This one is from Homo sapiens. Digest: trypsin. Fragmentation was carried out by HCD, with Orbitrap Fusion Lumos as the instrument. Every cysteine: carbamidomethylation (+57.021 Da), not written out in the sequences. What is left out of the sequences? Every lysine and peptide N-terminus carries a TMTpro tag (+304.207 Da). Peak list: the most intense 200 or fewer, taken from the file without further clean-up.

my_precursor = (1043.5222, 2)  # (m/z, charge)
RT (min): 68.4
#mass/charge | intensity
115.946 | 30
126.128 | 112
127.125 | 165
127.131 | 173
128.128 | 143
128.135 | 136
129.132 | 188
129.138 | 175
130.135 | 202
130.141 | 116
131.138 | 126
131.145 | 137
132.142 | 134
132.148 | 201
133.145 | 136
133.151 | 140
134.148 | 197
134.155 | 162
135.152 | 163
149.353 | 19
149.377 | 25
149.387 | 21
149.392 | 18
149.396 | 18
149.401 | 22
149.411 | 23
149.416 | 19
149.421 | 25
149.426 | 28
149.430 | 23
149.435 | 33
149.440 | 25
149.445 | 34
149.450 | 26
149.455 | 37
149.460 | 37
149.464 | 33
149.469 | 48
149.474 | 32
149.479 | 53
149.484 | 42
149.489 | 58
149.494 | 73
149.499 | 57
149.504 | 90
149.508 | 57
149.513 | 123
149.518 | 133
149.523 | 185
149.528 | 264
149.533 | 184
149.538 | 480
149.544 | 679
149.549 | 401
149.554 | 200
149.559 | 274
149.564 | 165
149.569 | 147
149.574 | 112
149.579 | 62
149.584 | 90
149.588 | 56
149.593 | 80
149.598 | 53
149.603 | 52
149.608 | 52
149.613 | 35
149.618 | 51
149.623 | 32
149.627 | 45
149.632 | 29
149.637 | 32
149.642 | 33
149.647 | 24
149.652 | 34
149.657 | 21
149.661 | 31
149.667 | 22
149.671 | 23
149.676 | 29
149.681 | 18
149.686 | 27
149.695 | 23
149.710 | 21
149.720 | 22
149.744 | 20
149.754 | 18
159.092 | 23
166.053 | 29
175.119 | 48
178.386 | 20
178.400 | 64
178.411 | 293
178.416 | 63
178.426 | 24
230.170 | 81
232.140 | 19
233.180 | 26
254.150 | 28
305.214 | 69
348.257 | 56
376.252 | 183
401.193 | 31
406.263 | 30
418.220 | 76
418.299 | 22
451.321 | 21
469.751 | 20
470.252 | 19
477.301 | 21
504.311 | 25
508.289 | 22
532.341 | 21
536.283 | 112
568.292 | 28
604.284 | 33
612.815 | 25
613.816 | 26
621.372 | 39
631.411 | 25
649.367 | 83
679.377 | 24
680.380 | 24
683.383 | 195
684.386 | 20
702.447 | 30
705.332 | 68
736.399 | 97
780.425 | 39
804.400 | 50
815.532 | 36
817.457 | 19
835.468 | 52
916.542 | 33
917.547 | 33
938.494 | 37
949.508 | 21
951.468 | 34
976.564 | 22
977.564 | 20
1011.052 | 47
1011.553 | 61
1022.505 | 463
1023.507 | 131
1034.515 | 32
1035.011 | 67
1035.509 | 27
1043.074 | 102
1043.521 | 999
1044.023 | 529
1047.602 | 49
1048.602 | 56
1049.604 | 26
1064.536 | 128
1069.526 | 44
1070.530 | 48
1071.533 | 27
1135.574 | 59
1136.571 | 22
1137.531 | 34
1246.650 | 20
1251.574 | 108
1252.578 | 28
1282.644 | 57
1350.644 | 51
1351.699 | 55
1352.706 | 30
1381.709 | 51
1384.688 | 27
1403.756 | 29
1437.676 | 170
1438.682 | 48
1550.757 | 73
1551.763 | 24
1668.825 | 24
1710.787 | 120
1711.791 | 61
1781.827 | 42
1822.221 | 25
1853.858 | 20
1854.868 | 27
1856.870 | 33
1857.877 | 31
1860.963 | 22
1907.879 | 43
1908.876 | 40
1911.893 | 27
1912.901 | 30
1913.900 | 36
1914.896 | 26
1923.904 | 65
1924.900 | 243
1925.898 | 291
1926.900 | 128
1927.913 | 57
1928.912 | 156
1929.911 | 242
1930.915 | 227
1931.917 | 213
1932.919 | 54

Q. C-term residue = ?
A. It is arginine (R).

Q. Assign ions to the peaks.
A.
175.119	y1
232.140	y2
418.220	y3
604.284	y5
705.332	y6
804.400	y7
951.468	y8
1022.505	y9
1137.531	y10
1251.574	y11
1350.644	y12
1437.676	y13
1550.757	y14
1710.787	y15
376.252	b1
536.283	b2
649.367	b3
736.399	b4
835.468	b5
949.508	b6
1064.536	b7
1135.574	b8
1282.644	b9
1381.709	b10
1668.825	b13
401.193	y3-NH3
817.457	b5-H2O
348.257	a1
508.289	a2
621.372	a3
1034.515	precursor-H2O(2+)
1035.011	precursor-NH3(2+)
1043.521	precursor(2+)
159.092	imm W
305.214	intact tag
126.128	reporter ion
127.125	reporter ion
127.131	reporter ion
128.128	reporter ion
128.135	reporter ion
129.132	reporter ion
129.138	reporter ion
130.135	reporter ion
130.141	reporter ion
131.138	reporter ion
131.145	reporter ion
132.142	reporter ion
132.148	reporter ion
133.145	reporter ion
133.151	reporter ion
134.148	reporter ion
134.155	reporter ion
135.152	reporter ion
1023.507	y9 iso1
1035.509	precursor-NH3(2+) iso1
1044.023	precursor(2+) iso1
1136.571	b8 iso1
1252.578	y11 iso1
1438.682	y13 iso1
1551.763	y14 iso1
1711.791	y15 iso1

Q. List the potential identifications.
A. ACLSVNDAFVTGEWGR, probability 99%

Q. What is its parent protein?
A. Peroxiredoxin-5, mitochondrial (PRDX5, P30044), residues 124 to 139.

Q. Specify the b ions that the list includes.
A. b1, b2, b3, b4, b5, b6, b7, b8, b9, b10 and b13.